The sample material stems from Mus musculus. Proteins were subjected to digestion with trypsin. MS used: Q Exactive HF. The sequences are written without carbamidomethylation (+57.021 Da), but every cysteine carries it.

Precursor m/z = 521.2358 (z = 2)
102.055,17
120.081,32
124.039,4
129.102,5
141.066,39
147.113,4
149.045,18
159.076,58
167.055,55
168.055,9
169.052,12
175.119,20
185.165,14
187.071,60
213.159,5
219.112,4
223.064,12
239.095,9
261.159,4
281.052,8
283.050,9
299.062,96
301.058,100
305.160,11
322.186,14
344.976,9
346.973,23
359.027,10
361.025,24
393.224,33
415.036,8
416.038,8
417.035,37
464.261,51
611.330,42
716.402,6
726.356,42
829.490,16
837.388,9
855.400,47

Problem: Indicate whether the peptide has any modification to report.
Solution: No modifications to list.

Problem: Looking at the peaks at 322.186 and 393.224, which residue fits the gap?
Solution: The separation is 71.038, consistent with alanine (A) at residue mass 71.037.

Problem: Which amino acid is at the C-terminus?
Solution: Arginine (R).

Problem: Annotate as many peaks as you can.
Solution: y1 = 175.119, y2 = 322.186, y3 = 393.224, y4 = 464.261, y5 = 611.330, y6 = 726.356, y7 = 855.400, b2 = 187.071, y2-NH3 = 305.160, y7-H2O = 837.388, a2 = 159.076, internal FA = 219.112, Imm-E = 102.055, Imm-F = 120.081

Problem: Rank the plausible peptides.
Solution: GEEDFAAFR [firm]